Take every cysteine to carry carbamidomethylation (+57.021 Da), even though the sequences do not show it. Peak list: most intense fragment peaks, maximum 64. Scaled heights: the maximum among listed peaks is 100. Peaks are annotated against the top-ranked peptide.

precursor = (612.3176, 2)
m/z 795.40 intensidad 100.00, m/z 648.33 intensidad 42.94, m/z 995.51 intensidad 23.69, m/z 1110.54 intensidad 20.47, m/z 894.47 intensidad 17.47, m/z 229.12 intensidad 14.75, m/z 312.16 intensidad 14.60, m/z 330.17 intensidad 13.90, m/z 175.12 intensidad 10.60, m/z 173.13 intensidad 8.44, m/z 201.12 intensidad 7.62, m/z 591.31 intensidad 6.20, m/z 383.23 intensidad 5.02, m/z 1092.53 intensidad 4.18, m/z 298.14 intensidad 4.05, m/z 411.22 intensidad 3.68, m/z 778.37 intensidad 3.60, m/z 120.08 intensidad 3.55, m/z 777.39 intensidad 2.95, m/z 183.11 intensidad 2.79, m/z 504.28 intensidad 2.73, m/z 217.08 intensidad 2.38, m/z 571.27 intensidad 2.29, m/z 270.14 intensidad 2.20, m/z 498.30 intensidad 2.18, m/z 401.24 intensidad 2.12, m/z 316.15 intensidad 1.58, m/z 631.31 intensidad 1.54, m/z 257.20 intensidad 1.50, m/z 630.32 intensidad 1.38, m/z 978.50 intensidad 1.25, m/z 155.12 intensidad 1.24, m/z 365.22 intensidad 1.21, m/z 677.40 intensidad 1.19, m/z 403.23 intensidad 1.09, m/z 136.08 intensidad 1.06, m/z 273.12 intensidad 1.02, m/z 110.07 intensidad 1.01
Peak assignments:
y1	175.12
y3	403.23
y4	504.28
y5	591.31
y6	648.33
y7	795.40
y8	894.47
y9	995.51
y10	1110.54
b2	229.12
b3	330.17
y2-NH3	273.12
y6-H2O	630.32
y6-NH3	631.31
y7-H2O	777.39
y7-NH3	778.37
y9-NH3	978.50
y10-H2O	1092.53
b3-H2O	312.16
b4-H2O	411.22
a2	201.12
internal DT	217.08
internal DTV-H2O	298.14
internal DTV	316.15
imm. F	120.08
Putative IDs:
#1 IDTVFGSTLDR | confident
PTMs: none; Molecular formula: C53H86N14O19; Theoretical neutral mass: 1222.6194 Da; Precursor error: +1.0 ppm; Share of listed intensity explained: 90%; Backbone bonds with an ion: 9 of 10; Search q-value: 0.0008

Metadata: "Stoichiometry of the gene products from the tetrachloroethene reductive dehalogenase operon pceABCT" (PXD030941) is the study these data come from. The proteins had been digested by trypsin. Spectra were acquired on Orbitrap Exploris 480.